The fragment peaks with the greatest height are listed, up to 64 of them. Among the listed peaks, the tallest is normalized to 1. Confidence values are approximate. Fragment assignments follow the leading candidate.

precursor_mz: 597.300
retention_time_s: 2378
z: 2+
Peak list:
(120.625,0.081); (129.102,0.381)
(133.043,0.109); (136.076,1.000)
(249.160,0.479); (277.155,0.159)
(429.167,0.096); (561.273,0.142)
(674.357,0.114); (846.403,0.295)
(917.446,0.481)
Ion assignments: 561.273 is y6 | 674.357 is y7 +I | 846.403 is y9 +GD | 917.446 is y10 +A | 277.155 is b2 +YL | 249.160 is a2 | 136.076 is immonium Y
Interpretation: YLAGDISGGNAR - 0.90
Modifications: none | Molecular formula: C50H80N16O18 | Monoisotopic mass: 1192.5836 Da | Backbone bonds with an ion: 4 of 11 | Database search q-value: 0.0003 | Protein: Translation initiation factor eIF2B subunit delta (LOC101263957, A0A3Q7FXP4) | Measured neutral mass: 1192.585 Da | Order not shown by the fragments: Y1-L2, G4-D5, S7-R12

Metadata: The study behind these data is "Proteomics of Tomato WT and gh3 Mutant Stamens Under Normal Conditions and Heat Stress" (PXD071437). The sample originates from Solanum lycopersicum. Sample conditions: strain: Micro-Tom; material: stamens from 10 mm floral buds. For digestion, trypsin was used. The peptides were measured on Q Exactive.